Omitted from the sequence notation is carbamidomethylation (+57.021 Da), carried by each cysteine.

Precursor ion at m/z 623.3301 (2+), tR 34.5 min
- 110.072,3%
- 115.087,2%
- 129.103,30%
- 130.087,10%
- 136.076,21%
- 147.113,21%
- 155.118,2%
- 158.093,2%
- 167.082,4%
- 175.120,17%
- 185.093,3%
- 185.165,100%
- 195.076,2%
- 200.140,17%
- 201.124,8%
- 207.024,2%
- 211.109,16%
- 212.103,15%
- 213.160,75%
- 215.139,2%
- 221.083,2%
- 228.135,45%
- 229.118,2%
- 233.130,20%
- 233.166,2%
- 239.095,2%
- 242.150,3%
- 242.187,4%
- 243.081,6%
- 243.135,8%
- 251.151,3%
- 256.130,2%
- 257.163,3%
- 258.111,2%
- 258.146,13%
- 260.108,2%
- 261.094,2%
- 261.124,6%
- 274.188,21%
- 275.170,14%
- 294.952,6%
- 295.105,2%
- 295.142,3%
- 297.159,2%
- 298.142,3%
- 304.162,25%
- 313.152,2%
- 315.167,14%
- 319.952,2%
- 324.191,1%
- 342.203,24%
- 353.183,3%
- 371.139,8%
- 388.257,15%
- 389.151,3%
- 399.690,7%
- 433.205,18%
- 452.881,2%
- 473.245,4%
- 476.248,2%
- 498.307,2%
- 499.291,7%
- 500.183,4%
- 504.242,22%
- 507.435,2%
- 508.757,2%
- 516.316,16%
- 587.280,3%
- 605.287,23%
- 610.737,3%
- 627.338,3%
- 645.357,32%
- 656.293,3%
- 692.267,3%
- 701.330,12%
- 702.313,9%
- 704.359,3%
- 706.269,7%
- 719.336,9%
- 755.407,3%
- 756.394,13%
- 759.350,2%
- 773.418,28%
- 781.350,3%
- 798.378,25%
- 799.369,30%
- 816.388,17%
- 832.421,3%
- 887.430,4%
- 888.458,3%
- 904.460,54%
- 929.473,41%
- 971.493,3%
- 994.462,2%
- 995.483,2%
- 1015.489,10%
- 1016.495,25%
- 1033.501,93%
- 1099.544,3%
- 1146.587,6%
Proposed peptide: VLEMQEQLQK
Match confidence: very high
Molecular formula: C53H92N14O18S | Calculated mass: 1244.6435 Da | Error: +1.7 ppm | Precursor neutral mass: 1244.646 Da | Order not shown by the fragments: none
Ions assigned:
- 129.103: y1-H2O
- 130.087: y1-NH3
- 147.113: y1
- 185.165: a2
- 213.160: b2
- 215.139: int. LE-CO
- 242.150: int. QL
- 243.135: int. LE
- 257.163: y2-H2O
- 258.111: int. QE
- 258.146: y2-NH3
- 260.108: int. MQ
- 275.170: y2
- 324.191: b3-H2O
- 342.203: b3
- 371.139: int. EMQ-H2O
- 388.257: y3
- 389.151: int. EMQ
- 473.245: b4
- 498.307: y4-H2O
- 499.291: y4-NH3
- 516.316: y4
- 645.357: y5
- 755.407: y6-H2O
- 756.394: y6-NH3
- 773.418: y6
- 887.430: y7-NH3
- 904.460: y7
- 971.493: b8
- 1015.489: y8-H2O
- 1033.501: y8
- 1099.544: b9
- 1146.587: y9

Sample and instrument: The sample was prepared from Homo sapiens. The fragmentation method was HCD.